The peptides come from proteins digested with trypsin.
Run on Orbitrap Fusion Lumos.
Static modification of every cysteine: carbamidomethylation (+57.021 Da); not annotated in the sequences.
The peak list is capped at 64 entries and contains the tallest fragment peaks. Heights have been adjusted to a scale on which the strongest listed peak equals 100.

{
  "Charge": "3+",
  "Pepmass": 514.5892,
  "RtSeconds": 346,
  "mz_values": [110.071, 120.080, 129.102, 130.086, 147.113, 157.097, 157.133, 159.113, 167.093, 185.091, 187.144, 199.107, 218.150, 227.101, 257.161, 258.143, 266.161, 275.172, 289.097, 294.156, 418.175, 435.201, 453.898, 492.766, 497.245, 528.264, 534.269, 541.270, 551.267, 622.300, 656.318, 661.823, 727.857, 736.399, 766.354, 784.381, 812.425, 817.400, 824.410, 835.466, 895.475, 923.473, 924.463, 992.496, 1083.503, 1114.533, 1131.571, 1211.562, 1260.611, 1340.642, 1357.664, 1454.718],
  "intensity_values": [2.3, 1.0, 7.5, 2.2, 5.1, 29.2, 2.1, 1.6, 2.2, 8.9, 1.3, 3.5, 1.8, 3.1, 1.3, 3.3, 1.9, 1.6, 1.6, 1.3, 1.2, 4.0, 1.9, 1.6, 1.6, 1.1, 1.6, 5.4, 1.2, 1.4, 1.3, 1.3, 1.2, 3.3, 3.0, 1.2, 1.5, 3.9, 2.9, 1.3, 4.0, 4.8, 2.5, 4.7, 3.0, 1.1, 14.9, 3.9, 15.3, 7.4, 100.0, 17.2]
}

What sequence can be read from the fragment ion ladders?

With m/z 514.5892 and charge 3+, the precursor has a neutral mass of 1540.746 Da.

y ladder, read from the C-terminal end, beginning with water plus a proton (19.018):
y1 147.113: +128.095 = K
y2 275.172: +128.059 = Q
y3 435.201: +160.029 = C(+57.02)
y4 534.269: +99.068 = V
y6 817.400: +283.131 = maybe P + W; order not shown
y(n) 1131.571: +314.171 = maybe K + W; order not shown
y(n) 1260.611: +129.040 = E
y(n) 1357.664: +97.053 = P
y(n) 1454.718: +97.054 = P
Gap from the last y ion to MH+: 87.04 = S

What the steps support is SPPE[gap 314.171][gap 283.131]VCQK; they leave the rest open.

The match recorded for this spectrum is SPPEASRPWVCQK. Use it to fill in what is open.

314.171 Da is ASR, whose residues add up to 314.170.
283.131 Da is PW, whose residues add up to 283.132.
Whole peptide: calculated 1540.746 Da, measured 1540.746.

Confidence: very high, 99%
Peak identities:
  1357.664 y11
  157.097 a2
  1454.718 y12
  1260.611 y10
  1131.571 y9
  185.091 b2
  129.102 y1-H2O
  1340.642 y11-NH3
  541.270 int(PEASR)
  147.113 y1
  435.201 y3
  817.400 y6
  199.107 int(PE-CO)
  258.143 y2-NH3
  227.101 int(PE)
  130.086 y1-NH3
  275.172 y2
  289.097 int(CQ)
  534.269 y4
  622.300 y10-NH3^2
  257.161 y2-H2O
  418.175 y3-NH3
  727.857 y12^2